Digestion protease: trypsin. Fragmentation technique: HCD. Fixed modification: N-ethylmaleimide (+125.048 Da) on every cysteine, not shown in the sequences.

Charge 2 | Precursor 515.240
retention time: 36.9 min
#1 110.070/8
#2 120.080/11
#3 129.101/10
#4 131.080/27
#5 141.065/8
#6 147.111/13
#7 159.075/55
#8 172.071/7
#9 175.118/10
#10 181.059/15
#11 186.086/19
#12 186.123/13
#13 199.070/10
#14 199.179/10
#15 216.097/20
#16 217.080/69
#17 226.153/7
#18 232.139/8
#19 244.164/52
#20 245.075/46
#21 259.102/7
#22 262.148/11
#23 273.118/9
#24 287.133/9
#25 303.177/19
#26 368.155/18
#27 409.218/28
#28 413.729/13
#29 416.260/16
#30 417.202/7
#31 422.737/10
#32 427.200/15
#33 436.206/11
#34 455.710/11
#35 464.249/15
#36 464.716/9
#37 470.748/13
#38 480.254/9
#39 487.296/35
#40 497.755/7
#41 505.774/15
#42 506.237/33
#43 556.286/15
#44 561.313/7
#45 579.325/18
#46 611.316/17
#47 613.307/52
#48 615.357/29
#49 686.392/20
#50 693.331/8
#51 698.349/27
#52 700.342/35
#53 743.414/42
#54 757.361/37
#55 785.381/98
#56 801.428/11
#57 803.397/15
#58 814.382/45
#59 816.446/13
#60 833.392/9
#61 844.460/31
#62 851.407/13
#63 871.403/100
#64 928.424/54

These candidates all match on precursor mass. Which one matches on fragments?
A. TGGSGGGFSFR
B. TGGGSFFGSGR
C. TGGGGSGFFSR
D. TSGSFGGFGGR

C

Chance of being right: 99%
Peak assignments: 871.403 = y9 | 159.075 = b2 | 928.424 = y10 | 613.307 = y5 | 814.382 = y8 | 757.361 = y7 | 700.342 = y6 | 506.237 = p-H2O++ | 409.218 = y3 | 131.080 = a2 | 216.097 = b3 | 427.200 = y9-H2O++ | 556.286 = y4 | 455.710 = y10-H2O++ | 262.148 = y2 | 120.080 = imm F | 436.206 = y9++ | 175.118 = y1 | 464.716 = y10++ | 273.118 = b4 | 141.065 = b2-H2O | 259.102 = GGGS internal | 172.071 = GGG internal